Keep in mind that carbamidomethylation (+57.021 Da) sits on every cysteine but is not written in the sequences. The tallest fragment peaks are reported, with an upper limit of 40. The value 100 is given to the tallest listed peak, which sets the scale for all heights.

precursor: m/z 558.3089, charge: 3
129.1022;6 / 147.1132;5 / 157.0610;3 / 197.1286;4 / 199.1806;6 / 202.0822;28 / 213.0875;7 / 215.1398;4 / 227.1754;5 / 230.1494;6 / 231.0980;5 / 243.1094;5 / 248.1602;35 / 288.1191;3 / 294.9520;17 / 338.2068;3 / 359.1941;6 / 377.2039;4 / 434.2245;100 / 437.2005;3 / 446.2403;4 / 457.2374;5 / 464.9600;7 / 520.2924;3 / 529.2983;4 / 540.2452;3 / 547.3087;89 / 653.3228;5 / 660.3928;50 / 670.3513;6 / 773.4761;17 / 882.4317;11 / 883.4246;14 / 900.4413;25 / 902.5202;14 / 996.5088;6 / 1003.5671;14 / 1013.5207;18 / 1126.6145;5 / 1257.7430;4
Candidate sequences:
  SNINQITEIILGETK [99%]
Theoretical neutral mass: 1671.9043 Da; Mass error: +0.3 ppm; Matched intensity: 89%; Bonds covered: 10 of 14; From protein: Tribbles homolog 2 (TRIB2, Q92519); Location: 111-125; Protein's organism: Homo sapiens; Precursor neutral mass: 1671.905 Da
Fragment annotation: 147.1132 is y1, 248.1602 is y2, 377.2039 is y3, 434.2245 is y4, 547.3087 is y5, 660.3928 is y6, 773.4761 is y7, 902.5202 is y8, 1003.5671 is y9, 202.0822 is b2, 670.3513 is b6, 900.4413 is b8, 1013.5207 is b9, 1126.6145 is b10, 129.1022 is y1-18, 230.1494 is y2-18, 359.1941 is y3-18, 529.2983 is y5-18, 540.2452 is b5-17, 653.3228 is b6-17, 882.4317 is b8-18, 996.5088 is b9-17, 197.1286 is int IT-18, 199.1806 is int II-28, 213.0875 is int TE-18, 215.1398 is int IT, 227.1754 is int II, 231.0980 is int TE, 243.1094 is int NQ, 288.1191 is int GET, 457.2374 is int NQIT

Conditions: Taxonomy: Homo sapiens. Fragmentation was carried out by HCD.